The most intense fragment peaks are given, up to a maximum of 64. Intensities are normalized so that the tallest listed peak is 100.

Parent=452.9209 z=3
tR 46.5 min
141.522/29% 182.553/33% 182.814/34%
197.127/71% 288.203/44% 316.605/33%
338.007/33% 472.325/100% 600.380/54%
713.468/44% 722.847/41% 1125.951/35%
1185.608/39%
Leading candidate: EISGEQLQAILR
Estimated confidence: probable
Calculated mass: 1355.7409 Da
Error: -0.0 ppm
Bond coverage: 4 of 11
Species: Caenorhabditis elegans
Observed mass: 1355.741 Da
Residues the ladder does not order: E1-Q6, A9-I10, L11-R12
Annotation:
141.522/29%(unassigned) 182.553/33%(unassigned) 182.814/34%(unassigned)
197.127/71%(unassigned) 288.203/44%(y2) 316.605/33%(unassigned)
338.007/33%(unassigned) 472.325/100%(y4) 600.380/54%(y5)
713.468/44%(y6) 722.847/41%(unassigned) 1125.951/35%(unassigned)
1185.608/39%(unassigned)

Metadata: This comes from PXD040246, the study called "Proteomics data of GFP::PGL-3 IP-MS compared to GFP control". Sample: Caenorhabditis elegans. Conditions of this sample: material: embryos; treatment: heat stress (26 °C); extract: GFP-Trap immunoprecipitation. The protease used was trypsin. Instrument: Orbitrap Exploris 480; fragmentation: HCD.